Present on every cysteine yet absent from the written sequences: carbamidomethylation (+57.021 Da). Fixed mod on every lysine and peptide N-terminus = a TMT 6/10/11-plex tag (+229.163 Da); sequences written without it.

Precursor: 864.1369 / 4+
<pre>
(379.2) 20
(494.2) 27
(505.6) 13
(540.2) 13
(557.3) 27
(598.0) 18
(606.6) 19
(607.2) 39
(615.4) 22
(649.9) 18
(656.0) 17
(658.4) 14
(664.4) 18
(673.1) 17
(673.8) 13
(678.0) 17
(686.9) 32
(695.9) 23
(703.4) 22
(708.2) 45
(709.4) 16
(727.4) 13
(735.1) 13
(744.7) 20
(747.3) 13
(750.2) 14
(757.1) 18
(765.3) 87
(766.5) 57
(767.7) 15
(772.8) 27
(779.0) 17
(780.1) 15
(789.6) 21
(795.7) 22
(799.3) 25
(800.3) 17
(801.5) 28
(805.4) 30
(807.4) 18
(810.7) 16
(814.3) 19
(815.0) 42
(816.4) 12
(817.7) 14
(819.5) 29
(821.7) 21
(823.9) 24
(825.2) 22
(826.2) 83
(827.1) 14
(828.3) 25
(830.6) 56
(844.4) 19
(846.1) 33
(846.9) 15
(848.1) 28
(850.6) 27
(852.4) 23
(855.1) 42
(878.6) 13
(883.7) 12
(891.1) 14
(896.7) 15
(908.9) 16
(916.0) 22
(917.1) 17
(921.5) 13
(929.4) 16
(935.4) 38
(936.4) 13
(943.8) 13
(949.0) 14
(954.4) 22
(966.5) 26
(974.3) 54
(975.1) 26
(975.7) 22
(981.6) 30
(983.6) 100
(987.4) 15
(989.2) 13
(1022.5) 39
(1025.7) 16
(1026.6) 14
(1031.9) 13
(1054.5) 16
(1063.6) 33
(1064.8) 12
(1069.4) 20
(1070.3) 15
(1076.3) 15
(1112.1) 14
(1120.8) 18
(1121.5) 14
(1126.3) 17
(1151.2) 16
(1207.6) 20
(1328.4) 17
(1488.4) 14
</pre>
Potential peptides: {"EVVTS(+79.97)EDGSDCPEAM(+15.99)DLGTLSGIGTLDGFR": "65%", "EVVT(+79.97)SEDGSDCPEAM(+15.99)DLGTLSGIGTLDGFR": "15%", "EVVTSEDGS(+79.97)DCPEAM(+15.99)DLGTLSGIGTLDGFR": "15%"}
Localization is not certain.
Source protein: Fibrinogen alpha chain (FGA, P02671); Location: 481-510; Measured neutral mass: 3452.518 Da
Marked peaks under the best match:
379.2,y3
494.2,y4
607.2,y5
708.2,y6
765.3,y7
935.4,y9
1022.5,y10
983.6,y19(2+)
1063.6,y20(2+)
557.3,b3
658.4,b4
954.4,b6
1069.4,b7
1328.4,b10
747.3,y7-H2O
727.4,b5-H3PO4
1031.9,b17-H3PO4(2+)
709.4,y6 isotope
1070.3,b7 isotope

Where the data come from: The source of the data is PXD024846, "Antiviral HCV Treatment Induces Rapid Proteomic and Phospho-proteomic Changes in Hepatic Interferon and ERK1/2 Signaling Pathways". Source species: Homo sapiens. Sample details: material: liver biopsy; clinical group: chronic hepatitis C virus infection; treatment: before and after direct-acting antiviral therapy mixed in TMT plex. Which instrument? Orbitrap Fusion. Fragment tolerance: 0.5 m/z.